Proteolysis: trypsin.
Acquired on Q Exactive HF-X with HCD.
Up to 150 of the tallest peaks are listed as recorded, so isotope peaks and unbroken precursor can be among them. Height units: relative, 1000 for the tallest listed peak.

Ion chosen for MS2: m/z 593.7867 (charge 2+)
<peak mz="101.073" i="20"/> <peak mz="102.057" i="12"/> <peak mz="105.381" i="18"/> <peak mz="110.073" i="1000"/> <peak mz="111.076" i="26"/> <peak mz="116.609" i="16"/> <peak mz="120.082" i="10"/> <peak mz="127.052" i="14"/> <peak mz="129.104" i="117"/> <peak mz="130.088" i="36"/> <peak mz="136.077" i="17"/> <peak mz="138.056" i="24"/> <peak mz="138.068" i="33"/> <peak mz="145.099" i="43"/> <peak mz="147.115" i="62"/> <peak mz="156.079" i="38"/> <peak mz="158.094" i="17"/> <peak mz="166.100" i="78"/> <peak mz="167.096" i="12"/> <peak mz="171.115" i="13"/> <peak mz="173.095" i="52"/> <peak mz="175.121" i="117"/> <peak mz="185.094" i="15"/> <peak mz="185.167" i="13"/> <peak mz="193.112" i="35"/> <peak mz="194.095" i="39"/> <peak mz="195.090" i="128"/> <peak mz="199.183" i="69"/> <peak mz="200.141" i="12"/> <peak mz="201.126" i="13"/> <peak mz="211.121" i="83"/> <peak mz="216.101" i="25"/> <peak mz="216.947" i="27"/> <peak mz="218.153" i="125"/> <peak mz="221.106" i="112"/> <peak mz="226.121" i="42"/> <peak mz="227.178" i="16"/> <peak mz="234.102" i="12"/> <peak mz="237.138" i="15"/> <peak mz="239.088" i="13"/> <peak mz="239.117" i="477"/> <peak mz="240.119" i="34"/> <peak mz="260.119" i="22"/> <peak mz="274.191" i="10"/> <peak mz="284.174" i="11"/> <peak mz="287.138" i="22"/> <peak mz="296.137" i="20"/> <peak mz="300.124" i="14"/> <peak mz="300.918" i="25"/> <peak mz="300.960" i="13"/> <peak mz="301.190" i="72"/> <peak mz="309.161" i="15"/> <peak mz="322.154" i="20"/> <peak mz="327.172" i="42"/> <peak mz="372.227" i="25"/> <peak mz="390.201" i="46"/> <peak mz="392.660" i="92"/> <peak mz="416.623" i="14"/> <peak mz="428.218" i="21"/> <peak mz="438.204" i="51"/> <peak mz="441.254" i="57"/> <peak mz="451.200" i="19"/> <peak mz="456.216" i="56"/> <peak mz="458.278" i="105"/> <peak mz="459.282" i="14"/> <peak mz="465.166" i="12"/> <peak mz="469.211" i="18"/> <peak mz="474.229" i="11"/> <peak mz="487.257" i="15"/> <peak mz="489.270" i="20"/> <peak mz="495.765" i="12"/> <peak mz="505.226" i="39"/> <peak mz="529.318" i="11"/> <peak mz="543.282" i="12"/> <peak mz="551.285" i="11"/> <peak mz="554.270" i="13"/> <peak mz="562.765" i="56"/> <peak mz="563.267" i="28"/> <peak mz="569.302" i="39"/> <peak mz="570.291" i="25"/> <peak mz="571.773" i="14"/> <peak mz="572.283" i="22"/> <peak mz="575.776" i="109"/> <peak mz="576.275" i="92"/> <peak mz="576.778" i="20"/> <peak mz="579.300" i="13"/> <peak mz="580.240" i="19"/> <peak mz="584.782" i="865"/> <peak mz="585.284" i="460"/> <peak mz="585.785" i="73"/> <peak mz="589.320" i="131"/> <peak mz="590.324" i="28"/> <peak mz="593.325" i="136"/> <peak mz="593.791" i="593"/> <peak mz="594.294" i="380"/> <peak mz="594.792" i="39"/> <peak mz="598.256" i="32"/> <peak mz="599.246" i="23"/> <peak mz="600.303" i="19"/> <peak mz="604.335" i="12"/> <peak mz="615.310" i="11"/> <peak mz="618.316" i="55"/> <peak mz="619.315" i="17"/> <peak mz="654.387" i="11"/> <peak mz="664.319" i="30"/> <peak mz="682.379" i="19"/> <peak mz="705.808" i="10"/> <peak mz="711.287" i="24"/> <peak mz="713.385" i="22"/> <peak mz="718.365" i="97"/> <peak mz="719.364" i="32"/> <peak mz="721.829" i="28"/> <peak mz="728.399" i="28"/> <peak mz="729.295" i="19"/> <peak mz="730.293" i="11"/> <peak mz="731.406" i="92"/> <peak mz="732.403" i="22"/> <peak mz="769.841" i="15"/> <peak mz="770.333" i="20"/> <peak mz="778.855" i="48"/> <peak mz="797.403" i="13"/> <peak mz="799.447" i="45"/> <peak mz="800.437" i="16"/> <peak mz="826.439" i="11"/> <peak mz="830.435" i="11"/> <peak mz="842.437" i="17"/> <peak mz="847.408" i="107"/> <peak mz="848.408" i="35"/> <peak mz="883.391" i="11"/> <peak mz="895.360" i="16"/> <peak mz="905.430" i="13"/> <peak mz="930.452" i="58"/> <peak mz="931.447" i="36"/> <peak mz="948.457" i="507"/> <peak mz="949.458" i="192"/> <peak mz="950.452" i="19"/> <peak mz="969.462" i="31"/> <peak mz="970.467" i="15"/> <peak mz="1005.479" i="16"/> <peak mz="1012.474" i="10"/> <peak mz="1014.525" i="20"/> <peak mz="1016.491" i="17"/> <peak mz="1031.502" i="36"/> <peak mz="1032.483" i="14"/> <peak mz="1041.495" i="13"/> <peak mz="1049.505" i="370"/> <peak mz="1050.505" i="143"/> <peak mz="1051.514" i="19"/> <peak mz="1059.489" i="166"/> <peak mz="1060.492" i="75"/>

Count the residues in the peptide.
It contains 10 residues.

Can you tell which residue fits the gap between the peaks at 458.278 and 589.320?
The step is 131.042; methionine (M) has residue mass 131.040 and matches it.

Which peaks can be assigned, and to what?
y1 +R (175.121); y2 +V (274.191); y4 +PS (458.278); y5 +M (589.320); y6 +E (718.365); y7 +E (847.408); y8 +T (948.457); y9 +T (1049.505); b2 +HT (239.117); b4 +TE (469.211); b5 +E (598.256); b6 +M (729.295); y1-NH3 (158.094); y4-NH3 (441.254); y8-H2O (930.452); y9-H2O (1031.502); y9-NH3 (1032.483); b2-H2O (221.106); b3-H2O (322.154); b4-H2O (451.200); b5-H2O (580.240); b6-H2O (711.287); a2 (211.121); precursor-H2O^2 (584.782); precursor^2 (593.791); int PS (185.094); imm E (102.057); imm H (110.073); imm H isotope (111.076); b2 isotope (240.119); y4 isotope (459.282); precursor-H2O^2 isotope (585.284); precursor-H2O^2 2nd isotope (585.785); y5 isotope (590.324); precursor^2 isotope (594.294); precursor^2 2nd isotope (594.792); y6 isotope (719.364); b6 isotope (730.293); y7 isotope (848.408); y8 isotope (949.458); y9 isotope (1050.505); y9 2nd isotope (1051.514)

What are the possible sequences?
HTTEEMPSVR (confidence 0.99)

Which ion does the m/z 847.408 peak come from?
Ion: y7. m/z: 847.408. Corresponds to the last 7 residues (EEMPSVR), charge 1+.

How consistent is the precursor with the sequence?
The calculated m/z is 593.7797, so the error is +11.8 ppm.

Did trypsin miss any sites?
The peptide contains none.